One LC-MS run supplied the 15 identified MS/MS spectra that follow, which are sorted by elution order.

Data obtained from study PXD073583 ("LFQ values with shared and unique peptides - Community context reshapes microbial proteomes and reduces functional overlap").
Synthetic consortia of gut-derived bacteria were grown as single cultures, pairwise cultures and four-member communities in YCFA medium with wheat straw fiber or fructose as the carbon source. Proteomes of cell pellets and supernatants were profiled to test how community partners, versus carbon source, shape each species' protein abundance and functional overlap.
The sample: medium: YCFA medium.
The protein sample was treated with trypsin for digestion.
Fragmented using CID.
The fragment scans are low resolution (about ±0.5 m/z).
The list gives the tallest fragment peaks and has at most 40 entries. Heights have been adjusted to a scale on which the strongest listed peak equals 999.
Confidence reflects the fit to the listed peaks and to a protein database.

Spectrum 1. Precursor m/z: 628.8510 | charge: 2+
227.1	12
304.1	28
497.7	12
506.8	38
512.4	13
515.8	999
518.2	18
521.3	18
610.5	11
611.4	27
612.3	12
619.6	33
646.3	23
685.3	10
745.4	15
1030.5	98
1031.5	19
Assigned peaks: y5 = 518.2, y6 = 646.3, y10 = 1030.5, y10++ = 515.8, b6 = 611.4, y10-H2O++ = 506.8, b6 iso1 = 612.3, y10 iso1 = 1031.5
Peptide matches: {"IIPSTVQGANTR": "90%"}
Modified residues: none; Error: -0.8 ppm; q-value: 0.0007; Protein: Alcohol acetyltransferase (SAMN02745229_01248, A0A1M5X2P6); Organism: Butyrivibrio fibrisolvens; Residues whose order the peaks leave open: P3-V6, G8-R12

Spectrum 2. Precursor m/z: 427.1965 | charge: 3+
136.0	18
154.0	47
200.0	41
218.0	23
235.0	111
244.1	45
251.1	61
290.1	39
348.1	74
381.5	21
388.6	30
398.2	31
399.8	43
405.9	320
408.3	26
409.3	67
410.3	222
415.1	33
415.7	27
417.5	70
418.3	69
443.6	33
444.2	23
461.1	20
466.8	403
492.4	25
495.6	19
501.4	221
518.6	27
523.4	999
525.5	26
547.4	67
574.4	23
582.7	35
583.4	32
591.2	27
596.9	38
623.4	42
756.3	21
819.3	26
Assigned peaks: y2 = 290.1, y7 = 819.3, y7++ = 410.3, y8++ = 466.8, y9++ = 523.4, y10++ = 596.9, b2 = 235.0, b3 = 348.1, imm Y = 136.0
Peptide matches: {"SM(+15.99)ILGYGHDDR": "99%"}
Modified residues: oxidation on M2; Error: +1.1 ppm; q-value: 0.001; Protein: M18 family aminopeptidase (SAMN02745229_02352, A0A1M5ZKM1); Organism: Butyrivibrio fibrisolvens; Residues whose order the peaks leave open: G5-D9, D10-R11

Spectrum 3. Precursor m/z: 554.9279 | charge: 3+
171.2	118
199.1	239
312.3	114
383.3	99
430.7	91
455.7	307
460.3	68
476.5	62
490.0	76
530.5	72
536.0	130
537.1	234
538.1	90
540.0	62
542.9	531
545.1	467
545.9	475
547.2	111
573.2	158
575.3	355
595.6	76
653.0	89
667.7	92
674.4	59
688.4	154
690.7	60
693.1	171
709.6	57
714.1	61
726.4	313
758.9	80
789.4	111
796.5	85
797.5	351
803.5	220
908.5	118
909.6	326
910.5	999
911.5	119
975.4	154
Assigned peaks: y4 = 460.3, y5 = 575.3, y6 = 688.4, y7 = 803.5, y10++ = 545.9, y11++ = 595.6, b5 = 573.2, b6 = 674.4, b7 = 789.4, b8++ = 430.7, b9 = 975.4, b10++ = 545.1, b10-H2O++ = 536.0, b14++ or y14-H2O++ = 758.9
Peptide matches: {"QDTEVTDADIDAEIK": "99%"}
Modified residues: none; Error: -0.8 ppm; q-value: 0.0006; Protein: Trigger factor (tig, A0A1M6FL79); Organism: Butyrivibrio fibrisolvens; Residues whose order the peaks leave open: Q1-E4, A12-K15

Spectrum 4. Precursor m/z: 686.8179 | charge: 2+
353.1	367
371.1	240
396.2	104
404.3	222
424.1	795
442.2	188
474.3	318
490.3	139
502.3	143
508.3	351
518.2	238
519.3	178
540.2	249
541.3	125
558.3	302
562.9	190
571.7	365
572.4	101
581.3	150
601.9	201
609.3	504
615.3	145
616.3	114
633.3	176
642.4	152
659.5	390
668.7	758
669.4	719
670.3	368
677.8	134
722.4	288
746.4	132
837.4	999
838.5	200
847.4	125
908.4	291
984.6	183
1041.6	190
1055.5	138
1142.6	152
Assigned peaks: y4 = 508.3, y5 = 609.3, y6 = 722.4, y7 = 837.4, y8 = 984.6, y9 = 1041.6, y10 = 1142.6, y10++ = 571.7, y4-H2O = 490.3, y10-H2O++ = 562.9, b4-H2O = 371.1, b5-H2O = 518.2, b6-H2O = 633.3, b7-H2O = 746.4, b8-H2O = 847.4, prec-H2O++ = 677.8, y7 iso1 = 838.5
Peptide matches: {"ETTGFDLTDVM(+15.99)K": "99%"}
Modified residues: oxidation on M11; Error: -1.1 ppm; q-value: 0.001; Protein: Flotillin (SAMN02745229_00320, A0A1M5QHN4); Organism: Butyrivibrio fibrisolvens; Residues whose order the peaks leave open: E1-T2, D9-K12

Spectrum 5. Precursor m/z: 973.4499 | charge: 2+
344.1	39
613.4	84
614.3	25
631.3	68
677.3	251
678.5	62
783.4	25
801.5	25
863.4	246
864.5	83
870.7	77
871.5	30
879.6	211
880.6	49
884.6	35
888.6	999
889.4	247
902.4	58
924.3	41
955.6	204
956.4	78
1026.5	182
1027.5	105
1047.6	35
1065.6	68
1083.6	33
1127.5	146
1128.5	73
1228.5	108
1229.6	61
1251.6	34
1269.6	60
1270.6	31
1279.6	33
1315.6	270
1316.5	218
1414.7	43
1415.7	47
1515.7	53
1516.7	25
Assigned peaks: y6 = 677.3, y7 = 863.4, y8 = 1026.5, y9 = 1127.5, y10 = 1228.5, y11 = 1315.6, y12 = 1414.7, y13 = 1515.7, y15++ = 888.6, b6 = 631.3, b10 = 1083.6, b11 = 1269.6, y15-H2O++ = 879.6, b6-H2O = 613.4, b8-H2O = 801.5, b9-H2O = 902.4, b10-H2O = 1065.6, b11-H2O = 1251.6, y6 iso1 = 678.5, y7 iso1 = 864.5, y8 iso1 = 1027.5, y9 iso1 = 1128.5, y10 iso1 = 1229.6, b11 iso1 = 1270.6, y11 iso1 = 1316.5, y12 iso1 = 1415.7, y13 iso1 = 1516.7
Peptide matches: {"VAPYTVSTTYWGNDESR": "99%"}
Modified residues: none; Error: -0.1 ppm; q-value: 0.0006; Protein: Oligopeptide transport system substrate-binding protein (SAMN02745229_00303, A0A1M5QH46); Organism: Butyrivibrio fibrisolvens; Residues whose order the peaks leave open: V1-A2, P3-Y4, G12-R17

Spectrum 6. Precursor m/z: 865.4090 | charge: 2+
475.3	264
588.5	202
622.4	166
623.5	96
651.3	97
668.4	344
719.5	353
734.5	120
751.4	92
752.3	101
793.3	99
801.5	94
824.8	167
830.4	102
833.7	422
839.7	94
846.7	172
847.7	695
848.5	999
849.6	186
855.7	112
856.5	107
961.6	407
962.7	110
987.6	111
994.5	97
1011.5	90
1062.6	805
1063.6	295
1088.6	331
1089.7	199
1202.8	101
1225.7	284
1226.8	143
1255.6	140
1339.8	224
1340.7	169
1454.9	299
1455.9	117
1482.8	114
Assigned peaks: y4 = 475.3, y5 = 588.5, y6 = 719.5, y7 = 848.5, y8 = 961.6, y9 = 1062.6, y10 = 1225.7, y11 = 1339.8, y12 = 1454.9, b5 = 668.4, b8 = 1011.5, b10 = 1255.6, b12 = 1482.8, b5-NH3 = 651.3, b6-H2O = 751.4, b6-NH3 = 752.3, b8-NH3 = 994.5, y7 iso1 = 849.6, y8 iso1 = 962.7, y9 iso1 = 1063.6, y10 iso1 = 1226.8, y11 iso1 = 1340.7, y12 iso1 = 1455.9
Peptide matches: {"M(+15.99)QDNYTIEMLNITK": "99%"}
Modified residues: oxidation on M1; Error: -1.6 ppm; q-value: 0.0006; Protein: Simple sugar transport system ATP-binding protein (SAMN02745229_00492, A0A1M5T559); Organism: Butyrivibrio fibrisolvens; Residues whose order the peaks leave open: M1-Q2, N11-I12, T13-K14

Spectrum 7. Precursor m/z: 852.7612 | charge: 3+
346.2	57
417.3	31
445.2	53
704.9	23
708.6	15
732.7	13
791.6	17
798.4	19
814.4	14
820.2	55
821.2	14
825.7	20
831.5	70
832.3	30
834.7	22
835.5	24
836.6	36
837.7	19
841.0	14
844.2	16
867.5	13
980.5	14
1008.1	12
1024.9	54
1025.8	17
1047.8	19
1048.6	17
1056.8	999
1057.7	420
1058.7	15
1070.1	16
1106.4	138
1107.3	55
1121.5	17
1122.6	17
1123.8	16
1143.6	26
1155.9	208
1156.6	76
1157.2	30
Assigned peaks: y19++ = 1056.8, y19+++ = 704.9, y20++ = 1106.4, y21++ = 1155.9, b3 = 346.2, b4 = 445.2, a4 = 417.3
Peptide matches: {"VM(+15.99)VVPDQVTDADM(+15.99)VILAHDISQK": "90%"}
Modified residues: oxidation on M2 and oxidation on M13; Error: +0.3 ppm; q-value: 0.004; Protein: Ribonuclease Y (rny, A0A1M5SRB0); Organism: Butyrivibrio fibrisolvens; Residues whose order the peaks leave open: V1-M2, P5-K23

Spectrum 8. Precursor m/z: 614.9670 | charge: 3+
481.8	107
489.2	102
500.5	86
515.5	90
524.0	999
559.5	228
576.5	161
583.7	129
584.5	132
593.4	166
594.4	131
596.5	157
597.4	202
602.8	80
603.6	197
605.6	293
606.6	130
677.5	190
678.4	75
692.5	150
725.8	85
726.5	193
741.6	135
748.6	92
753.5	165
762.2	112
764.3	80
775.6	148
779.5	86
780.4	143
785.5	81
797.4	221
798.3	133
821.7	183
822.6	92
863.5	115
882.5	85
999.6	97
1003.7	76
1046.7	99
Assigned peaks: y5 = 593.4, y6 = 692.5, y7 = 821.7, y9 = 1046.7, y9++ = 524.0, y10++ = 559.5, y13++ = 748.6, b6 = 726.5, b7 = 797.4, b14++ = 775.6, b7-H2O = 779.5, b7-NH3 = 780.4, b10++ or y5-NH3 = 576.5, b7 iso1 = 798.3, y7 iso1 = 822.6
Peptide matches: {"FAETYNAPQEVEAVFK": "90%"}
Modified residues: none; Error: -2.4 ppm; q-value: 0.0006; Protein: Maltose-binding protein MalE (SAMN02745229_02452, A0A1M5ZMQ9); Organism: Butyrivibrio fibrisolvens; Residues whose order the peaks leave open: F1-E3, T4-N6, P8-Q9, E12-V14, F15-K16

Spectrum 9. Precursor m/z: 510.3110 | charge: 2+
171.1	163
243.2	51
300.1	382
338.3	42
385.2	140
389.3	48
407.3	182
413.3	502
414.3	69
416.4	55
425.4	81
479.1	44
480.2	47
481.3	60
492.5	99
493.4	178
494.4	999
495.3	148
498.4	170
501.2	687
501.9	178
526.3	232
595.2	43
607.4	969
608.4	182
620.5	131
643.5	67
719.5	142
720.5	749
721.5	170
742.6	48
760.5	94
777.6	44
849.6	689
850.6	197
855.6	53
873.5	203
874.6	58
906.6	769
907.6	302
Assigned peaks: y3 = 407.3, y4 = 494.4, y5 = 607.4, y6 = 720.5, y7 = 849.6, y7++ = 425.4, y8 = 906.6, b2 = 171.1, b3 = 300.1, b4 = 413.3, b5 = 526.3, b7 = 760.5, b8 = 873.5, y2-NH3 = 243.2, y3-H2O = 389.3, y7-H2O++ = 416.4, b7-H2O = 742.6, b8-H2O = 855.6, a4 = 385.2, a5 = 498.4, prec-H2O++ = 501.2, b4 iso1 = 414.3, y4 iso1 = 495.3, y5 iso1 = 608.4, y6 iso1 = 721.5, y7 iso1 = 850.6, b8 iso1 = 874.6, y8 iso1 = 907.6
Peptide matches: {"IGELISFIK": "99%"}
Modified residues: none; Error: +1.1 ppm; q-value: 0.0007; Protein: Cystathionine beta-lyase family protein involved in aluminum resistance (SAMN02745229_01078, A0A1M5WMY5); Organism: Butyrivibrio fibrisolvens; Residues whose order the peaks leave open: none

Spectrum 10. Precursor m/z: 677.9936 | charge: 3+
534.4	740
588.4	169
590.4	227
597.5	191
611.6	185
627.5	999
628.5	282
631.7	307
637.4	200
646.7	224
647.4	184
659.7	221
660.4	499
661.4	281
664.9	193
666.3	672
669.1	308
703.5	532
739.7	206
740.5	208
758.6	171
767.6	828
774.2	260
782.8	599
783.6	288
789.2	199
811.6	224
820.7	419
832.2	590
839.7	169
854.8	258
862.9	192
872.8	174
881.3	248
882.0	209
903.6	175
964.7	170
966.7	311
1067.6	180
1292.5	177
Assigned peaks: y7 = 627.5, y8 = 740.5, y9 = 811.6, b12++ = 611.6, b13 = 1292.5, b13++ = 646.7, b14++ = 703.5, y7 iso1 = 628.5
Peptide matches: {"FMTSGGMGTMGYAIPAALGAK": "90%"}
Modified residues: none; Error: -1.9 ppm; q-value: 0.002; Protein: Acetolactate synthase (SAMN02745229_03603, A0A1M6DX04); Organism: Butyrivibrio fibrisolvens; Residues whose order the peaks leave open: F1-Y12, P15-K21

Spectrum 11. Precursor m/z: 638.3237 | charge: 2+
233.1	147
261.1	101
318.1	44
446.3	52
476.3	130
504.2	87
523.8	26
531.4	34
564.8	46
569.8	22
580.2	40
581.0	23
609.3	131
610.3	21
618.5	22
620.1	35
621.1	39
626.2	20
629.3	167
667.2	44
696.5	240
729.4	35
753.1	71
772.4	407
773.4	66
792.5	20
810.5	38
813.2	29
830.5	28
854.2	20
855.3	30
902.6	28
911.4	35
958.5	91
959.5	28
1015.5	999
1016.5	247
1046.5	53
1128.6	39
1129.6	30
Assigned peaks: y4 = 446.3, y5 = 609.3, y6 = 772.4, y7 = 958.5, y8 = 1015.5, y9 = 1128.6, y9++ = 564.8, b2 = 261.1, b3 = 318.1, b4 = 504.2, b5 = 667.2, b6 = 830.5, a2 = 233.1, a4 = 476.3, prec-H2O++ = 629.3, y5 iso1 = 610.3, y6 iso1 = 773.4, y7 iso1 = 959.5
Peptide matches: {"FLGWYYGELK": "99%"}
Modified residues: none; Error: -0.6 ppm; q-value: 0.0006; Protein: Phosphoglucosamine mutase (glmM, A0A1M6FJV8); Organism: Butyrivibrio fibrisolvens; Residues whose order the peaks leave open: G7-K10

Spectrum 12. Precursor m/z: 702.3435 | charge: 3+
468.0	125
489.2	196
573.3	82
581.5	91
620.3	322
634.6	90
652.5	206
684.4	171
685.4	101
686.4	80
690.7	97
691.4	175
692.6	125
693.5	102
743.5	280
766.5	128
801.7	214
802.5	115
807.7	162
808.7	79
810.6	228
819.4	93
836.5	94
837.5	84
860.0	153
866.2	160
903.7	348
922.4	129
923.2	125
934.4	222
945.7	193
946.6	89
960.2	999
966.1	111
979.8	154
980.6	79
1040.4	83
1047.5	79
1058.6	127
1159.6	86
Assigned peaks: y4 = 489.2, y5 = 620.3, y6 = 691.4, y7 = 819.4, y8 = 934.4, y8++ = 468.0, y9 = 1047.5, y15++ = 810.6, y16++ = 860.0, y17++ = 903.7, y18++ = 960.2, b11 = 1058.6, b15++ = 743.5, b19++ = 966.1, a6 = 573.3
Peptide matches: {"SVLSVDASDLAIDQAMENAR": "99%"}
Modified residues: none; Error: -0.9 ppm; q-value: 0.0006; Protein: 23S rRNA (Cytosine1962-C5)-methyltransferase (SAMN02745229_03055, A0A1M6B062); Organism: Butyrivibrio fibrisolvens; Residues whose order the peaks leave open: S1-V2, D6-A11, E17-A19

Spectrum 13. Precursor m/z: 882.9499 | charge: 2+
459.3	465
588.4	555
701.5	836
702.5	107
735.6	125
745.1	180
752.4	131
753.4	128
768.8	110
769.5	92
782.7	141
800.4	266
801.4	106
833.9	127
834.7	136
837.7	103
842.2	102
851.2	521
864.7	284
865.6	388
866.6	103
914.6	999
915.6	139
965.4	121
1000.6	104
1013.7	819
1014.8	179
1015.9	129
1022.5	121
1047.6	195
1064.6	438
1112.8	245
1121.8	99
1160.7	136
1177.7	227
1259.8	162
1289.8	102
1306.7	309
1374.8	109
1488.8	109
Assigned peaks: y4 = 459.3, y5 = 588.4, y6 = 701.5, y7 = 800.4, y8 = 914.6, y9 = 1013.7, y10 = 1112.8, y11 = 1259.8, y12 = 1374.8, y13 = 1488.8, y13++ = 745.1, b6 = 752.4, b9 = 1064.6, b10 = 1177.7, b11 = 1306.7, b9-NH3 = 1047.6, b10-NH3 = 1160.7, y6 iso1 = 702.5, y7 iso1 = 801.4, y8 iso1 = 915.6, y9 iso1 = 1014.8
Peptide matches: {"YINDM(+15.99)VVNVLEGNLR": "99%"}
Modified residues: oxidation on M5; Error: -1.3 ppm; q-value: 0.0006; Protein: Flotillin (SAMN02745229_00320, A0A1M5QHN4); Organism: Butyrivibrio fibrisolvens; Residues whose order the peaks leave open: Y1-I2, G12-R15

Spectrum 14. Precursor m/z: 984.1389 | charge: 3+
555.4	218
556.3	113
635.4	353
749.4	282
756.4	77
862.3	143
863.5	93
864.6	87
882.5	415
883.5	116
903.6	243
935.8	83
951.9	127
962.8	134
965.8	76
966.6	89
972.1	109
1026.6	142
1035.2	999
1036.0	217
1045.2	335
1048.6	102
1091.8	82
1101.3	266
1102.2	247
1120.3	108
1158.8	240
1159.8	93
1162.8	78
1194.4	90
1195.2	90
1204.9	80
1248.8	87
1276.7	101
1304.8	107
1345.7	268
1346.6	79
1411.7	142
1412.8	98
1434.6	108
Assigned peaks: y5 = 635.4, y6 = 749.4, y8 = 1048.6, y9 = 1162.8, y10 = 1276.7, y17++ = 1035.2, y18++ = 1091.8, y19++ = 1120.3, y22++ = 1248.8, b10 = 882.5, b19++ = 951.9, b20++ = 1045.2, b22++ = 1158.8, b10 iso1 = 883.5
Peptide matches: {"LQAAAAADGLPDM(+15.99)AQAYNNWLNPYIDK": "90%"}
Modified residues: oxidation on M13; Error: -0.6 ppm; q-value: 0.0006; Protein: Multiple sugar transport system substrate-binding protein (SAMN02745229_01938, A0A1M5Z3V3); Organism: Butyrivibrio fibrisolvens; Residues whose order the peaks leave open: L1-A5, A6-D8, P11-Y17, P23-K27

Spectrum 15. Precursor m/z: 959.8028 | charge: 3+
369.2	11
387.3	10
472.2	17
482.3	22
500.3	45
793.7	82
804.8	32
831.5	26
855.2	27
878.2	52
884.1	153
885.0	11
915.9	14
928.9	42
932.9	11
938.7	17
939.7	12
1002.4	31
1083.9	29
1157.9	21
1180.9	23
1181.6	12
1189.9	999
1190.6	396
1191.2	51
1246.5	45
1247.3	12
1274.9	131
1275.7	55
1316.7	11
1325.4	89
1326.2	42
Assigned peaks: y14++ = 804.8, y15++ = 855.2, y16++ = 928.9, y17++ = 1002.4, y18++ = 1083.9, y20++ = 1189.9, y20+++ = 793.7, y21++ = 1246.5, y22++ = 1274.9, y23++ = 1325.4, y23+++ = 884.1, b4 = 387.3, b5 = 500.3, b5-H2O = 482.3
Peptide matches: {"DLTGLPDYFFTPDKLEM(+15.99)FGDADLLK": "90%"}
Modified residues: oxidation on M17; Error: +1.2 ppm; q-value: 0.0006; Protein: Glycogen synthase (glgA, A0A1M5X2V7); Organism: Butyrivibrio fibrisolvens; Residues whose order the peaks leave open: D1-L2, P6-D7, P12-K25